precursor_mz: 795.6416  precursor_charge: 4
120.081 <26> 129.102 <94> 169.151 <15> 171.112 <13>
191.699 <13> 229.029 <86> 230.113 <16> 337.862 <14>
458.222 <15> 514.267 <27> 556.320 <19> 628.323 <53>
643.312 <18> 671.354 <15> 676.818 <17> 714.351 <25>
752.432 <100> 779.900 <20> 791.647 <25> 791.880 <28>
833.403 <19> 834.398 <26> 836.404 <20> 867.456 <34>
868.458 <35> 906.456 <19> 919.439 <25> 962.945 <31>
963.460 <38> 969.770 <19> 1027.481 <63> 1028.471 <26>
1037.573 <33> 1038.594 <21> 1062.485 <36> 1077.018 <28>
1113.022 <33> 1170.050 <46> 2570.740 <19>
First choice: KERNDAKNAVEEYVYDFRDRLGTVYE
Probability: 0.60
Observed mass: 3178.537 Da
Assignments: 120.081 imm. F | 514.267 b(9)²⁺ | 628.323 b(11)²⁺ | 643.312 b(5) | 714.351 b(6) | 962.945 b(16)²⁺ | 1027.481 y(16)²⁺ | 1077.018 y(17)²⁺

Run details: Derived from Homo sapiens. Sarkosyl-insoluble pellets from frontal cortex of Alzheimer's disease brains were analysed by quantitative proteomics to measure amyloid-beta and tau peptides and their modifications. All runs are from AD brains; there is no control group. Experimental condition: material: frontal cortex; clinical group: Alzheimer's disease. The digesting enzyme was Lys-N. Fragmentation by HCD; spectra measured on Orbitrap Eclipse.